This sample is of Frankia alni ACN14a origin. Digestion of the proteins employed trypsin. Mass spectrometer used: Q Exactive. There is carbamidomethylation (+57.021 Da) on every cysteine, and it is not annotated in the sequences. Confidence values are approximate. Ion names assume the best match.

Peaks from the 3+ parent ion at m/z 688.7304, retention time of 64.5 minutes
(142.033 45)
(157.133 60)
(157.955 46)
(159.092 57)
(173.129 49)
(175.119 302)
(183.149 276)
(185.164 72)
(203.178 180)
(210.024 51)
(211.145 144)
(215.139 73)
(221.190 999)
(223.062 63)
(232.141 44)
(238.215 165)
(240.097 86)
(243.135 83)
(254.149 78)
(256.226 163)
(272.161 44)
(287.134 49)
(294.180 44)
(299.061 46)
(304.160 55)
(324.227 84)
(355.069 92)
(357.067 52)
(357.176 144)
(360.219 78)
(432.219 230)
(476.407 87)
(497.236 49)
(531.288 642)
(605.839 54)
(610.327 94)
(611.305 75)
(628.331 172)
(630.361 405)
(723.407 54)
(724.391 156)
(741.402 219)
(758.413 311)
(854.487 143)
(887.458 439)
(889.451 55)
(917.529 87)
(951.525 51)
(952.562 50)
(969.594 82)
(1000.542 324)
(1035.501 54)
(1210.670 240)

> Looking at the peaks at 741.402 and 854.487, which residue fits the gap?
Taking the difference yields 113.085, in agreement with leucine or isoleucine (L/I), residue mass 113.084.

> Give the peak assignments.
175.119 is y1+, 304.160 is y2+, 432.219 is y3+, 531.288 is y4+, 630.361 is y5+, 758.413 is y6+, 887.458 is y7+, 1000.542 is y8+, 1210.670 is y10+, 605.839 is y10++, 272.161 is b3+, 628.331 is b6+, 741.402 is b7+, 854.487 is b8+, 287.134 is y2-NH3+, 254.149 is b3-H2O+, 610.327 is b6-H2O+, 611.305 is b6-NH3+, 723.407 is b7-H2O+, 724.391 is b7-NH3+, 173.129 is a2+, 183.149 is int LP-CO, 211.145 is int LP, 215.139 is int EI-CO, 243.135 is int EI, 324.227 is int ILP, 357.176 is int LNE

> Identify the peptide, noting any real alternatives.
ISALNEILPILEQVVQER
Assignment confidence: confident, 99%
Other candidates: n/a

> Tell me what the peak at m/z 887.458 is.
m/z 887.458: y7+, the last 7 residues (EQVVQER), charge 1+.

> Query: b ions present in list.
b3, b6, b7 and b8.